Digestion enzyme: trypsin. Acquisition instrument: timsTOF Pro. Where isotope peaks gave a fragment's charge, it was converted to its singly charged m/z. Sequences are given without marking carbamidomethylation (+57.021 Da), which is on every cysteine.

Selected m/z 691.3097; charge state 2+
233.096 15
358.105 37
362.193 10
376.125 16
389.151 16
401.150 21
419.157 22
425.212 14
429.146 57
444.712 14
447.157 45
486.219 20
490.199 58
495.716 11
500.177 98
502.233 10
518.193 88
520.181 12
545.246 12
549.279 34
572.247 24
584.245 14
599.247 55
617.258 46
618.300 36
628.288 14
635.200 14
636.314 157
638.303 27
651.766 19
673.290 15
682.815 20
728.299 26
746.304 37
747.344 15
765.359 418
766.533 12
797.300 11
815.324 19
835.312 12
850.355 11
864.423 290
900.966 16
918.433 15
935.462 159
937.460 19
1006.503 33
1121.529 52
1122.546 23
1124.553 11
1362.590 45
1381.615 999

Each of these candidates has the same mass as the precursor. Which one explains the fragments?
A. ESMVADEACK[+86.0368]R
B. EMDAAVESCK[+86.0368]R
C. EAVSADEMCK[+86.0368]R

B fits best.

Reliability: probable
Annotation: 1381.615 (precursor); 765.359 (y5); 864.423 (y6); 935.462 (y7); 636.314 (y4); 500.177 (b5-H2O); 518.193 (b5); 490.199 (a5); 429.146 (b4-H2O); 599.247 (b6-H2O); 1121.529 (y9); 617.258 (b6); 447.157 (b4); 746.304 (b7); 358.105 (b3-H2O); 618.300 (y4-H2O); 549.279 (y3); 1006.503 (y8); 728.299 (b7-H2O); 815.324 (b8-H2O); 389.151 (MDAA internal); 747.344 (y5-H2O); 233.096 (a2); 918.433 (y7-NH3)